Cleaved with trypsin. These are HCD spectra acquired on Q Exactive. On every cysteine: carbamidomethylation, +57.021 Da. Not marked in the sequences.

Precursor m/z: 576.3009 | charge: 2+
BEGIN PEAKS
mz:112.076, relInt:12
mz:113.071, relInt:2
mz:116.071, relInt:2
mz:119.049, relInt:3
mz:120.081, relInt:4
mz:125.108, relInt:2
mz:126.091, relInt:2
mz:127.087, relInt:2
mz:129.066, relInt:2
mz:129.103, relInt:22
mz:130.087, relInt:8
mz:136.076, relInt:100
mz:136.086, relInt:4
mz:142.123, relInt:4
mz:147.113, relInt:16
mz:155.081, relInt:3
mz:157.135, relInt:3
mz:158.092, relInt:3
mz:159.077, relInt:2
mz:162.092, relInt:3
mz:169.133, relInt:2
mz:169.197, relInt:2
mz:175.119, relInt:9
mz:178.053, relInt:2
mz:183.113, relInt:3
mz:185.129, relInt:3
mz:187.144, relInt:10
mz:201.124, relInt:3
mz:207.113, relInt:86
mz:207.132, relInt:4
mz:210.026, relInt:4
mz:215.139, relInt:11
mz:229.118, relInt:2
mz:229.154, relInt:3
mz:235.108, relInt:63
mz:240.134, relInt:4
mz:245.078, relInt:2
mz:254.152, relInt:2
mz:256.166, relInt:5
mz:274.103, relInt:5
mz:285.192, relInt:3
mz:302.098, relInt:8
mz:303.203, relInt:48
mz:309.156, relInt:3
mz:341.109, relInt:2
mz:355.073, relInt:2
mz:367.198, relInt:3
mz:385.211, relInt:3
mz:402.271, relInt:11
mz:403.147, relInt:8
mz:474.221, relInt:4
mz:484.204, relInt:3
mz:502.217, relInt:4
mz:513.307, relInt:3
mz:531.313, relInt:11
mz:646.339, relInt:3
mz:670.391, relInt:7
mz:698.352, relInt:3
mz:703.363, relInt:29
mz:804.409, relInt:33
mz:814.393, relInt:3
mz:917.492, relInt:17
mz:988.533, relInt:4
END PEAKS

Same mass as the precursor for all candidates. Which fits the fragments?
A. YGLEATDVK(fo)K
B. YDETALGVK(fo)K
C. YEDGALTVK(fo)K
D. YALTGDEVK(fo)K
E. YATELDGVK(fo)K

D fits best. Tally of matched b and y ions: 4 for A, 4 for B, 4 for C, 10 for D and 6 for E.

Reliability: 0.90
Assigned peaks: y1 = 147.113, y2 = 303.203, y3 = 402.271, y4 = 531.313, y5 = 646.339, y6 = 703.363, y7 = 804.409, y8 = 917.492, y9 = 988.533, b2 = 235.108, y1-H2O = 129.103, y1-NH3 = 130.087, y2-H2O = 285.192, y4-H2O = 513.307, a2 = 207.113, int AL-CO = 157.135, int TG = 159.077, int AL = 185.129, int LT-CO = 187.144, int EV-CO = 201.124, int LT = 215.139, int EV = 229.118, int DE = 245.078, int VK(fo) = 256.166, int TGD = 274.103, int GDE = 302.098, int EVK(fo)-H2O = 367.198, int EVK(fo) = 385.211, int TGDE = 403.147, imm Y = 136.076